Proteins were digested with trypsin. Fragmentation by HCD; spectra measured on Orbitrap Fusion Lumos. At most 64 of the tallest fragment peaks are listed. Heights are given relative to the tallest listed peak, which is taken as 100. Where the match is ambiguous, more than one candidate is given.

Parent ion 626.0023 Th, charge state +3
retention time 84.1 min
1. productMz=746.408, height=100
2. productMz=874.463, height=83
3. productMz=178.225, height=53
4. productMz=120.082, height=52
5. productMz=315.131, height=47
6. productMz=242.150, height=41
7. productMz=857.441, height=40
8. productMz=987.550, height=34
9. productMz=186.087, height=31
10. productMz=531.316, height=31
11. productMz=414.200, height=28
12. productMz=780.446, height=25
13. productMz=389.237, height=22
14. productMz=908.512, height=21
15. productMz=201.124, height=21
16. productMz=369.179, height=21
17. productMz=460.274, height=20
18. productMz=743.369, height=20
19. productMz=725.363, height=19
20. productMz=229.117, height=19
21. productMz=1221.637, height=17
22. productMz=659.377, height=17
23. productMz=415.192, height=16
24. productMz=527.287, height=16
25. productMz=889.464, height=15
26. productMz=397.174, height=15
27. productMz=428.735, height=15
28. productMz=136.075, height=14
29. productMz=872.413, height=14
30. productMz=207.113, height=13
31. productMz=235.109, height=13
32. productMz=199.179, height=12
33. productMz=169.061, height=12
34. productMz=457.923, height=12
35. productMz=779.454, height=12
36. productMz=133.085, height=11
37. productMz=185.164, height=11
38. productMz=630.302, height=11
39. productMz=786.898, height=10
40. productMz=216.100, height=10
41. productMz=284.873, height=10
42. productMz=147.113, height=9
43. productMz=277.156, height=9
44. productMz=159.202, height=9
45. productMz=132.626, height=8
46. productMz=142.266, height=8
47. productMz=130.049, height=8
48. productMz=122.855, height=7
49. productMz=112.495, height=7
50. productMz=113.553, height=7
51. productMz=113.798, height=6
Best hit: ANEVLQSFLQSQAALEK, near certain
Mods: none | Theoretical neutral mass: 1874.9738 Da | Mass error: +6.0 ppm | Matched intensity: 68% | Backbone bonds with an ion: 13 of 16 | Measured neutral mass: 1874.985 Da | Residues the ladder does not order: A1-N2, S7-F8, L15-E16
Assigned peaks:
1. productMz=746.408, height=100, label=y7
2. productMz=874.463, height=83, label=y8
3. productMz=178.225, height=53, label=?
4. productMz=120.082, height=52, label=imm F
5. productMz=315.131, height=47, label=b3
6. productMz=242.150, height=41, label=internal LQ
7. productMz=857.441, height=40, label=y8-NH3
8. productMz=987.550, height=34, label=y9
9. productMz=186.087, height=31, label=b2
10. productMz=531.316, height=31, label=y5
11. productMz=414.200, height=28, label=b4
12. productMz=780.446, height=25, label=?
13. productMz=389.237, height=22, label=y3
14. productMz=908.512, height=21, label=?
15. productMz=201.124, height=21, label=internal EV-CO
16. productMz=369.179, height=21, label=?
17. productMz=460.274, height=20, label=y4
18. productMz=743.369, height=20, label=?
19. productMz=725.363, height=19, label=?
20. productMz=229.117, height=19, label=internal EV
21. productMz=1221.637, height=17, label=y11
22. productMz=659.377, height=17, label=y6
23. productMz=415.192, height=16, label=internal QSQA
24. productMz=527.287, height=16, label=b5
25. productMz=889.464, height=15, label=?
26. productMz=397.174, height=15, label=b4-NH3
27. productMz=428.735, height=15, label=y8-H2O++
28. productMz=136.075, height=14, label=?
29. productMz=872.413, height=14, label=b8-NH3
30. productMz=207.113, height=13, label=internal SF-CO
31. productMz=235.109, height=13, label=internal SF
32. productMz=199.179, height=12, label=?
33. productMz=169.061, height=12, label=b2-NH3
34. productMz=457.923, height=12, label=?
35. productMz=779.454, height=12, label=?
36. productMz=133.085, height=11, label=?
37. productMz=185.164, height=11, label=?
38. productMz=630.302, height=11, label=?
39. productMz=786.898, height=10, label=?
40. productMz=216.100, height=10, label=internal QS
41. productMz=284.873, height=10, label=?
42. productMz=147.113, height=9, label=y1
43. productMz=277.156, height=9, label=?
44. productMz=159.202, height=9, label=?
45. productMz=132.626, height=8, label=?
46. productMz=142.266, height=8, label=?
47. productMz=130.049, height=8, label=?
48. productMz=122.855, height=7, label=?
49. productMz=112.495, height=7, label=?
50. productMz=113.553, height=7, label=?
51. productMz=113.798, height=6, label=?